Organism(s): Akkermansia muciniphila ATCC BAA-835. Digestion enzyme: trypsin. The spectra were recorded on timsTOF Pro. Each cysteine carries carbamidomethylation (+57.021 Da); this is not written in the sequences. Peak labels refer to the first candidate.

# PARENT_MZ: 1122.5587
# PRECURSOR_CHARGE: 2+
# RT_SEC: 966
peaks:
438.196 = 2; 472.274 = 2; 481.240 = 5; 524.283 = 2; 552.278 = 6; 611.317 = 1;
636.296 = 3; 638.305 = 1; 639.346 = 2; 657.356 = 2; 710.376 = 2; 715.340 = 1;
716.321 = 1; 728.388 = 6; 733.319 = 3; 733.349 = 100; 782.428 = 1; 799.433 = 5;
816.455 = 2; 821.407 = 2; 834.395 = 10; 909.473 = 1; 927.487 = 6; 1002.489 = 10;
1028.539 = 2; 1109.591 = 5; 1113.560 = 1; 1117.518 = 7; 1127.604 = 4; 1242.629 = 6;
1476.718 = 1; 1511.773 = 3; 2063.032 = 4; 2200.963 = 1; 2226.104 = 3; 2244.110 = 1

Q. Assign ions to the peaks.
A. y4 at 438.196, y6 at 636.296, y7 at 733.349, y8 at 834.395, y10 at 1002.489, y11 at 1117.518, b5 at 472.274, b7 at 657.356, b8 at 728.388, b9 at 799.433, b10 at 927.487, b11 at 1028.539, b12 at 1127.604, b13 at 1242.629, b16 at 1511.773, b22 at 2063.032, y7-H2O at 715.340, y7-NH3 at 716.321, b7-H2O at 639.346, b8-H2O at 710.376, b10-H2O at 909.473, b12-H2O at 1109.591, p-H2O++ at 1113.560, p at 2244.110, internal PPTGQ at 481.240, internal PPTGQA at 552.278

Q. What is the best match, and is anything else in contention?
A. AVTVTGQAAQTVDPATPPTGQAY
Reliability: near certain
Alternatives: none found

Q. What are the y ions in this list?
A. y4, y6, y7, y8, y10 and y11.

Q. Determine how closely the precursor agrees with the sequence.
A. Theoretical m/z 1122.5608; mass error -1.8 ppm.